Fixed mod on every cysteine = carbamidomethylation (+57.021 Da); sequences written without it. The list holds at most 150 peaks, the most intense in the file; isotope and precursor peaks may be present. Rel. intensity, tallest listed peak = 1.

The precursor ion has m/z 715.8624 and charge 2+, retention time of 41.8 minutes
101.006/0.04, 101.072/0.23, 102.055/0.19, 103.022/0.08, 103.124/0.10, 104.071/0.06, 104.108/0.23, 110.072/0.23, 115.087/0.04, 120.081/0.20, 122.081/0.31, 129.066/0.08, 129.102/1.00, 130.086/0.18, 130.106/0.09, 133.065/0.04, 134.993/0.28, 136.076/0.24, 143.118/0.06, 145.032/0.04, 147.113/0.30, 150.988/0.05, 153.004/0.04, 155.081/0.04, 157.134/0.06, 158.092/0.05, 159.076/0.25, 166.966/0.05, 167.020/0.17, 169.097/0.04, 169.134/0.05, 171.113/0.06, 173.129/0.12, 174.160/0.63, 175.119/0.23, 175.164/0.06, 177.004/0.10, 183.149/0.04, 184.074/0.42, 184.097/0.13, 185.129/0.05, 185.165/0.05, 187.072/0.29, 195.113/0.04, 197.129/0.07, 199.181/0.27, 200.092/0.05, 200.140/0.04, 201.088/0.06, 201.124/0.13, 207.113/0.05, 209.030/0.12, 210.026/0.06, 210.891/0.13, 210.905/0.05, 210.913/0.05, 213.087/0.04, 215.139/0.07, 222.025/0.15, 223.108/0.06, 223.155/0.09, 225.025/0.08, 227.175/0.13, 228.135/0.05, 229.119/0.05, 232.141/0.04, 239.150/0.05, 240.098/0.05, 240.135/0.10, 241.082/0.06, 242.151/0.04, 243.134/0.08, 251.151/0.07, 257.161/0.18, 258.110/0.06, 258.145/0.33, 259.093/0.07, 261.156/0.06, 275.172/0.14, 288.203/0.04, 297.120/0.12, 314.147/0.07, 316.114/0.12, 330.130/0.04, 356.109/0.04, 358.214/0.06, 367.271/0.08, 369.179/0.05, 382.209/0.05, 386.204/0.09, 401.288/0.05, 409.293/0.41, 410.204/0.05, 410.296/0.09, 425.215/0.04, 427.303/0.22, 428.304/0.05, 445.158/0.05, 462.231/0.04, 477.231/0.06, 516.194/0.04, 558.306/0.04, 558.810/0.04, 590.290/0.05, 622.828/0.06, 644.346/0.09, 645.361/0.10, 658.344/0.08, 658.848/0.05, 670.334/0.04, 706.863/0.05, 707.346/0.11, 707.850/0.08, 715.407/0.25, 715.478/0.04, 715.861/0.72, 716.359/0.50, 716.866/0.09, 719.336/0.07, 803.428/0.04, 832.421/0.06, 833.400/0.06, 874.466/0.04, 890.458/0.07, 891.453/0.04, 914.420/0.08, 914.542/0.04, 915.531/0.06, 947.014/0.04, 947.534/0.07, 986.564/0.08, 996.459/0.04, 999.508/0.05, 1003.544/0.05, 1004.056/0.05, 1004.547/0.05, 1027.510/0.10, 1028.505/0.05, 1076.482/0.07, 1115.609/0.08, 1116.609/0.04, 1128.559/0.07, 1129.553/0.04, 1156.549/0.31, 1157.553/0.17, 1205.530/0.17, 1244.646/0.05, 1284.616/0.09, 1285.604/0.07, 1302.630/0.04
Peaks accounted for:
  147.113 y1 +K
  275.172 y2 +Q
  915.531 y7
  986.564 y8 +A
  1115.609 y9 +E
  558.306 y9^2+
  1244.646 y10 +E
  622.828 y10^2+
  658.344 y11^2+ +A
  187.072 b2 +DA
  316.114 b3 +E
  445.158 b4 +E
  516.194 b5 +A
  914.420 b8 +LRE
  1027.510 b9 +L
  1156.549 b10 +E
  1284.616 b11 +Q
  129.102 y1-18
  130.086 y1-17
  257.161 y2-18
  258.145 y2-17
  386.204 y3-18
  159.076 a2
  999.508 a9
  1128.559 a10
  706.863 p-18^2+
  707.346 p-17^2+
  715.861 p^2+
  330.130 int. AEE
  101.072 immonium Q
  102.055 immonium E
  130.106 y1-18 13C
  558.810 y9^2+ 13C
  658.848 y11^2+ 13C
  707.850 p-17^2+ 13C
  716.359 p^2+ 13C
  716.866 p^2+ 13C2
  1028.505 b9 13C
  1116.609 y9 13C
  1157.553 b10 13C
Sequence: DAEEALRELEQK
Estimated probability: 99%
Modified residues: none; Calculated monoisotopic mass: 1429.7049 Da; Precursor error: +3.7 ppm; Bonds covered: 9 of 11; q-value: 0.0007; Measured neutral mass: 1429.710 Da; Order not fixed by the main ion series: L6-E8

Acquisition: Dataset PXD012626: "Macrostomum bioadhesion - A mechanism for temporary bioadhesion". The sample was sourced from Macrostomum lignano. Recorded for this sample: strain: DV1. Protease for the digest: trypsin. Instrument used: Q Exactive. Fragmentation used: HCD.